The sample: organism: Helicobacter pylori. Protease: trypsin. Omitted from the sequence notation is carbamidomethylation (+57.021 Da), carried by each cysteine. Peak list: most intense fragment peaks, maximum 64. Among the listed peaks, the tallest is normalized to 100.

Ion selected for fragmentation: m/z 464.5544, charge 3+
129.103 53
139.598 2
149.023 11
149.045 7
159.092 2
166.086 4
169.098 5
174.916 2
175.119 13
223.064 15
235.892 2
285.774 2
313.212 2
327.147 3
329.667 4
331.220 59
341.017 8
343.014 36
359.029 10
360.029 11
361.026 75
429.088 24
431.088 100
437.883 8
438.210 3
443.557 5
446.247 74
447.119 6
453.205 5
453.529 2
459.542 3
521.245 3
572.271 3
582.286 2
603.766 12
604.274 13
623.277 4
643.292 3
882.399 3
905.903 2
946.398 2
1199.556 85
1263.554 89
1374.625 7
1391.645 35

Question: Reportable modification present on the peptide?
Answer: Yes, oxidation on M5.

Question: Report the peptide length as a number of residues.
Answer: Length: 11 residues.

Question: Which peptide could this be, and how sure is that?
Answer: KGTWM[+15.9949]NPDDRR [0.99]

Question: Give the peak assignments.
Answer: 1263.55 y10 | 1199.56 y10-CH4SO | 446.25 y3 | 331.22 y2 | 1391.65 parent | 175.12 y1 | 603.77 y9^2 | 169.10 b2-NH3 | 623.28 y10-H2O^2 | 329.67 y5^2 | 159.09 Imm-W

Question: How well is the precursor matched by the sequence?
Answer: Since the calculated m/z is 464.5543, the error works out to +0.1 ppm.